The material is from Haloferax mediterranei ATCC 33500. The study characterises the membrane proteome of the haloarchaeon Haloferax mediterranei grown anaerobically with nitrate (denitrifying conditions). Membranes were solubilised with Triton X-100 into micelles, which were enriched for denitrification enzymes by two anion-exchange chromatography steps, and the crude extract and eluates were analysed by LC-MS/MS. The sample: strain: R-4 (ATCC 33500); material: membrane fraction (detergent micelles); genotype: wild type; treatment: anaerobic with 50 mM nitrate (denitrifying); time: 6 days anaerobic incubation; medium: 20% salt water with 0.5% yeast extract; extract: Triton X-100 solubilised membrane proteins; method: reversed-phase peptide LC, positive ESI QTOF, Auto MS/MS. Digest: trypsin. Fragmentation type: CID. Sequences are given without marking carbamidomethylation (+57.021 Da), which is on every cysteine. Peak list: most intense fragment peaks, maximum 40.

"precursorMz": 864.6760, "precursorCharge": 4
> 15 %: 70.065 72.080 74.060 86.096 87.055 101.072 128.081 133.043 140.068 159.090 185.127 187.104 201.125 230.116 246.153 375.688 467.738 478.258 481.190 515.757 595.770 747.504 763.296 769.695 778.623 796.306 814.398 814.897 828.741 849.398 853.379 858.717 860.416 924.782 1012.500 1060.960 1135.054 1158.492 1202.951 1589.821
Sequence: unidentified